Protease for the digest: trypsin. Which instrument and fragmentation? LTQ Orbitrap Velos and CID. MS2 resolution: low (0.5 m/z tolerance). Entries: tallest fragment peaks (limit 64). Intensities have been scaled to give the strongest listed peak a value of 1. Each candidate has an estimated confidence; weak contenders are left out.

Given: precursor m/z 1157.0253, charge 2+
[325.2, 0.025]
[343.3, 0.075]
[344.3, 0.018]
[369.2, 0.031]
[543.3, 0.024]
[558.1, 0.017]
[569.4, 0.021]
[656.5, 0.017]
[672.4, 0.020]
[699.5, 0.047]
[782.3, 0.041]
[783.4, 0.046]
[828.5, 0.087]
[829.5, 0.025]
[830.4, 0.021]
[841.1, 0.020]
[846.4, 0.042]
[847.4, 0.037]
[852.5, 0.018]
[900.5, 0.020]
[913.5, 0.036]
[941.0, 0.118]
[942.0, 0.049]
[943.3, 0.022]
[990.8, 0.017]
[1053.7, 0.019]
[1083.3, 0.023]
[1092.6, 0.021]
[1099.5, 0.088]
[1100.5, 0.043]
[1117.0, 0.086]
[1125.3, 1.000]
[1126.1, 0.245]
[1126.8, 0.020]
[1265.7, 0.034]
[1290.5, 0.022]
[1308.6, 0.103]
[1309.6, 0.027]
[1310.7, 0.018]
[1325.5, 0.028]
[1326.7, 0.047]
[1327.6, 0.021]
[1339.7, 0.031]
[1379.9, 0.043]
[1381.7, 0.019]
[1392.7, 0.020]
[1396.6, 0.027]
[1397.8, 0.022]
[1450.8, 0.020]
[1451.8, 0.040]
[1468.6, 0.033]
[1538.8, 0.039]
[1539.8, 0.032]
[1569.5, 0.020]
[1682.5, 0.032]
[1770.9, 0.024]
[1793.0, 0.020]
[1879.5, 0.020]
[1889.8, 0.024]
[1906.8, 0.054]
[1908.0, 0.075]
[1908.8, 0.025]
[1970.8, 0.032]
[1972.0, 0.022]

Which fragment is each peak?
343.3,y(3)
543.3,y(5)
699.5,y(6)
828.5,y(7)
1099.5,y(10)
1325.5,y(12)
1396.6,y(13)
941.0,y(18)^2+
846.4,b(7)
1770.9,b(16)
1970.8,b(18)
325.2,y(3)-18
1308.6,y(12)-17
1450.8,y(14)-17
900.5,b(8)-17
1339.7,b(13)-17
1468.6,b(14)-17
1100.5,y(10) 13C
1309.6,y(12)-17 13C
1397.8,y(13) 13C

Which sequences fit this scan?
[Acetyl]-M[Oxidation]QDAENVAAPEAAEERAEPAR
Posterior probability: 0.99

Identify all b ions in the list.
b7, b16 and b18.